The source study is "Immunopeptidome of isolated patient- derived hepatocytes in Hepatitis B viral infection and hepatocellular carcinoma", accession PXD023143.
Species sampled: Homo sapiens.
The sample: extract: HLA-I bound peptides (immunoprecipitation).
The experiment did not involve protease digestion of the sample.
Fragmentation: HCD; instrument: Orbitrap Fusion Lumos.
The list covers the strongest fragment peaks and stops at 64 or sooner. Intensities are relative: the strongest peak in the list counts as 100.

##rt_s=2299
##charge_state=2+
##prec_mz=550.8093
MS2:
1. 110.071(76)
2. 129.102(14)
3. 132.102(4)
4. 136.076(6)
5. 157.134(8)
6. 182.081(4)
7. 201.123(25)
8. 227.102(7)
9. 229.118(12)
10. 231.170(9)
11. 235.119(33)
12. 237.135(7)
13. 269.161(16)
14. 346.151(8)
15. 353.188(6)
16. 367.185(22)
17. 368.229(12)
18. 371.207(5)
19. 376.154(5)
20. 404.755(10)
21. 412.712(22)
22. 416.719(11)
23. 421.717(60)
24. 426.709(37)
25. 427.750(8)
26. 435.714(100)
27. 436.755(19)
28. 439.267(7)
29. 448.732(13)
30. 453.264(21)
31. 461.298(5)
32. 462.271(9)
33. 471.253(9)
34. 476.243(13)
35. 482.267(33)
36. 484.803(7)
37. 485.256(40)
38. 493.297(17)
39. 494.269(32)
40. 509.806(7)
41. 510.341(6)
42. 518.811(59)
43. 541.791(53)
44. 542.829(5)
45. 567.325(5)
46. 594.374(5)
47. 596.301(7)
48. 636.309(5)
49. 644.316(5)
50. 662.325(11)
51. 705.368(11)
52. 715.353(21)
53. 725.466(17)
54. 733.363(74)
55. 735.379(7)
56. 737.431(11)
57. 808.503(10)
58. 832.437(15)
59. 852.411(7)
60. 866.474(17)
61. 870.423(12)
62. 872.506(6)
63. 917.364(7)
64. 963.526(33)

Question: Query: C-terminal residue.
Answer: L/I, that is, leucine or isoleucine.

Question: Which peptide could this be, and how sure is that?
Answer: DLM[Oxidation]SKKIHL - 99%

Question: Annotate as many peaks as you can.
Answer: 132.102 is y1; 269.161 is y2; 510.341 is y4; 725.466 is y6; 872.506 is y7; 436.755 is y7++; 493.297 is y8++; 229.118 is b2; 376.154 is b3; 808.503 is y7-CH4SO; 404.755 is y7-CH4SO++; 427.750 is y7-H2O++; 461.298 is y8-CH4SO++; 201.123 is a2; 518.811 is parent-CH4SO++; 110.071 is imm. H

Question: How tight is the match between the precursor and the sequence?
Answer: Calculated m/z: 550.8103; error: -1.7 ppm.

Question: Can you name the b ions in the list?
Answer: b2 and b3.

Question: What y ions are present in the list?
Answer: y1, y2, y4, y6, y7 and y8.

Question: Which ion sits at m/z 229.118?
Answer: m/z 229.118 is assigned as b2, that is, the first 2 residues (DL), charge 1+.